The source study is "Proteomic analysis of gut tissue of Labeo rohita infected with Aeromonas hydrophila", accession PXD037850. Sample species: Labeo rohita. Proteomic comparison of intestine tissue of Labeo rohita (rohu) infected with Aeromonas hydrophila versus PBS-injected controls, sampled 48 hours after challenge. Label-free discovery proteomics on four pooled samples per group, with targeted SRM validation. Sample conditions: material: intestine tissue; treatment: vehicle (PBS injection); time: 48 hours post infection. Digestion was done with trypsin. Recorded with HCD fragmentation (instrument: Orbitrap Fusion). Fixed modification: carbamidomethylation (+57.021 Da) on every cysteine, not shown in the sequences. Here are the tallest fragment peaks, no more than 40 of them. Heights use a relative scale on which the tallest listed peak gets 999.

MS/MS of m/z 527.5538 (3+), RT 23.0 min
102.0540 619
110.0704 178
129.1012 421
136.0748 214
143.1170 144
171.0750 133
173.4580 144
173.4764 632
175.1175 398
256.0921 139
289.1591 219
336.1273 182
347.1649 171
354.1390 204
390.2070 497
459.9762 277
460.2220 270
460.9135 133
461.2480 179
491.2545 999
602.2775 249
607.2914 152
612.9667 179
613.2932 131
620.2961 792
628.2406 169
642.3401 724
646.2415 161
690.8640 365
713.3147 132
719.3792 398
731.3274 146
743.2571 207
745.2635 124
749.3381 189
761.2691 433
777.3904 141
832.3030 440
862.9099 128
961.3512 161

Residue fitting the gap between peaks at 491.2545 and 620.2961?
Observed 129.0416, residue mass 129.0426, matched to glutamate (E).

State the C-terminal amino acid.
The residue is arginine (R).

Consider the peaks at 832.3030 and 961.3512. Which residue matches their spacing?
The step is 129.0482; glutamate (E) has residue mass 129.0426 and matches it.

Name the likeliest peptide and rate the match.
  ESHYEDAEETTNR: confident

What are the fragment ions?
a1 at 102.0540 | imm. H at 110.0704 | imm. Y at 136.0748 | y1 at 175.1175 | y2 at 289.1591 | b3-H2O at 336.1273 | b3 at 354.1390 | y3 at 390.2070 | y4 at 491.2545 | y5 at 620.2961 | b5 at 646.2415 | y6-H2O at 731.3274 | b6-H2O at 743.2571 | y6 at 749.3381 | b6 at 761.2691 | b7 at 832.3030 | b8 at 961.3512

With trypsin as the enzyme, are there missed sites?
It has none.